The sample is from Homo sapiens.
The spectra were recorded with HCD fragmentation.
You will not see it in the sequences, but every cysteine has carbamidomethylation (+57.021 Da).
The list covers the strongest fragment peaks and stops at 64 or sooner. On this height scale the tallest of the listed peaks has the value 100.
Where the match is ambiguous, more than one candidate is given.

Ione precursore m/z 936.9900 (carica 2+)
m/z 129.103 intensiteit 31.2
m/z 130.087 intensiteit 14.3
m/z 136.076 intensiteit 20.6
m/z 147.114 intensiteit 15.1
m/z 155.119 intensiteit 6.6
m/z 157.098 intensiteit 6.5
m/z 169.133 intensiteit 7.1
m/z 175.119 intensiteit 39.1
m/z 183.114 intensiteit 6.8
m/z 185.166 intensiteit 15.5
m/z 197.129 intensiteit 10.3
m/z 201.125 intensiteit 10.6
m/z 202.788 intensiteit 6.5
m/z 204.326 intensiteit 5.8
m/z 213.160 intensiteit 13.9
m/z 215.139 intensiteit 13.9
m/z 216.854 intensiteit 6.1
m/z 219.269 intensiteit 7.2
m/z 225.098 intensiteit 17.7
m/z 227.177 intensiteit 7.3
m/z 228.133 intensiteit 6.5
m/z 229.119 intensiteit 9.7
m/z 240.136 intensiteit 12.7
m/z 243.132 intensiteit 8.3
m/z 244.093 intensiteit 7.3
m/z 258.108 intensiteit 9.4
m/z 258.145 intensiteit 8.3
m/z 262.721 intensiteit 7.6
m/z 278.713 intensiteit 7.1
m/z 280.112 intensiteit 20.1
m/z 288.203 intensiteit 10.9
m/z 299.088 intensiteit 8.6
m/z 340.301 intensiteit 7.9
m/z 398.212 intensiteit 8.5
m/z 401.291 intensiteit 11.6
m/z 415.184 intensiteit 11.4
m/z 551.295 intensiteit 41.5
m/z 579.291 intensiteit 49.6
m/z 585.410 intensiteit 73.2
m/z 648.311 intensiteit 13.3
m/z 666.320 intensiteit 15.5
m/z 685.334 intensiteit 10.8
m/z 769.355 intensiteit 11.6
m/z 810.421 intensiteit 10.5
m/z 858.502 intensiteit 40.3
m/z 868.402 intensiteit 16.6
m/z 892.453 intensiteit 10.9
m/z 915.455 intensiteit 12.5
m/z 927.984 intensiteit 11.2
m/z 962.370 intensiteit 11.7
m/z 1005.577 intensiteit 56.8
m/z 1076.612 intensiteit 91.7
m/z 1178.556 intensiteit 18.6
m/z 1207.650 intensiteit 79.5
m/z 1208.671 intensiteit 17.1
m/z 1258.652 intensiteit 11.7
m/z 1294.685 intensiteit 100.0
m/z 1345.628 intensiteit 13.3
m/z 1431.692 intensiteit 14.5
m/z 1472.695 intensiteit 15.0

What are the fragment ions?
175.119 → y1 +R
288.203 → y2 +I
401.291 → y3 +L
585.410 → y5 +AL
858.502 → y8 +TGD
1005.577 → y9 +F
1076.612 → y10 +A
1207.650 → y11 +M
1294.685 → y12 +S
213.160 → b2 +VL
579.291 → b5 +NDH
666.320 → b6 +S
868.402 → b8 +MA
1472.695 → b14
648.311 → b6-H2O
185.166 → a2
551.295 → a5
927.984 → p-H2O^2
225.098 → int. HS
227.177 → int. LL
228.133 → int. LN
244.093 → int. GDA

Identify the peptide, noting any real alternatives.
  VLNDHSMAFTGDALLIR (firm)

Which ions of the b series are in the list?
b2, b5, b6, b8 and b14.

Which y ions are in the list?
y1, y2, y3, y5, y8, y9, y10, y11 and y12.